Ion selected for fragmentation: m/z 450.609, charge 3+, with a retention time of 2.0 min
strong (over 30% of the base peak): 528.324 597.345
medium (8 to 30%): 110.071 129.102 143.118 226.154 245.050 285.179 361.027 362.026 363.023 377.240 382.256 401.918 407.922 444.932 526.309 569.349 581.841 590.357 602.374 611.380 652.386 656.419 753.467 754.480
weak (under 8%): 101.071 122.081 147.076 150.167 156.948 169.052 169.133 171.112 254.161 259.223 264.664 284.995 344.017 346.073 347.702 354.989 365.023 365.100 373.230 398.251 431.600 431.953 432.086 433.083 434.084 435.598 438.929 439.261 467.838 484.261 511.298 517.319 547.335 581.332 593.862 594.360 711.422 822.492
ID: GLARQAPKPRKQ
Confidence in the match: very high, 99%
Chemical formula: C58H104N22O15
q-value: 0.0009
From protein: Dermcidin (DCD, P81605)
Protein positions: 50-61
Taxon: Homo sapiens
Neutral mass: 1348.805 Da
Identified fragments:
147.08: y1
528.32: y4
264.66: y4++
656.42: y5
753.47: y6
377.24: y6++
590.36: y10++
431.60: y11+++
171.11: b2
398.25: b4
526.31: b5
597.35: b6
347.70: b7++
822.49: b8
602.37: b11++
511.30: y4-NH3
581.84: y10-NH3++
593.86: b11-NH3++
143.12: a2
569.35: a6
444.93: precursor-NH3+++
226.15: int(PK)
254.16: int(PR)
382.26: int(KPR)
101.07: immonium Q
594.36: b11-NH3++ isotope

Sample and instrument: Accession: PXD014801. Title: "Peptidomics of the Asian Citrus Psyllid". Taxon: Diaphorina citri. The experiment did not involve protease digestion of the sample. The instrument used was Orbitrap Fusion Lumos.